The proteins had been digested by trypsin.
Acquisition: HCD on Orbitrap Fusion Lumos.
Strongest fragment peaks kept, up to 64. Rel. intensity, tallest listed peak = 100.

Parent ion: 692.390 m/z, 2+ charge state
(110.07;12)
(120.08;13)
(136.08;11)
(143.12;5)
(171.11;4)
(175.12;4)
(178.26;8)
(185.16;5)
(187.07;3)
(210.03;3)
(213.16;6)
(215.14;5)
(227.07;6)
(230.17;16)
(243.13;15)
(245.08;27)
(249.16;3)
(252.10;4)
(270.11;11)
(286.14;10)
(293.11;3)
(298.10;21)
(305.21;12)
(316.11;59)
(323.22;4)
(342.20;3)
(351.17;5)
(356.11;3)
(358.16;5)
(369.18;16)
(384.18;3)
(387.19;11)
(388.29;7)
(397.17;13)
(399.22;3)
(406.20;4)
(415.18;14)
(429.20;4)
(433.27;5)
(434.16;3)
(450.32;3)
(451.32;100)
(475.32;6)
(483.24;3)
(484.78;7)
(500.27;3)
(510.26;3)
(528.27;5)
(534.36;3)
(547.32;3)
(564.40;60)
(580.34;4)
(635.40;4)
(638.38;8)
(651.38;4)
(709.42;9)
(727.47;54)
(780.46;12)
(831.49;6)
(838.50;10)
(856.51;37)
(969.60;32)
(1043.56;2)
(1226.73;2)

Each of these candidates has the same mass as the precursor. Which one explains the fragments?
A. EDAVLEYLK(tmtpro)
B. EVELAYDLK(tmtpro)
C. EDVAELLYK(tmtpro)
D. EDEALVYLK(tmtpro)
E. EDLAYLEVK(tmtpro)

A = EDAVLEYLK(tmtpro). Compare the matched b and y ions: 9 for A, 3 for B, 5 for C, 4 for D and 4 for E.

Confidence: 0.99
Peak annotations:
y1 451.32
y2 564.40
b3 316.11
y3 727.47
y4 856.51
y5 969.60
b2 245.08
b3-H2O 298.10
LE internal 243.13
b4 415.18
b4-H2O 397.17
intact tag 305.21
Imm-Y 136.08
a4 387.19
DAV internal 286.14
y4-H2O 838.50
b2-H2O 227.07
VL internal 213.16
LE-CO internal 215.14
AV-CO internal 143.12
b5 528.27
VL-CO internal 185.16
LEY internal 406.20
AV internal 171.11
b5-H2O 510.26
DA internal 187.07
VLE internal 342.20
DAVL internal 399.22
EY internal 293.11
a5 500.27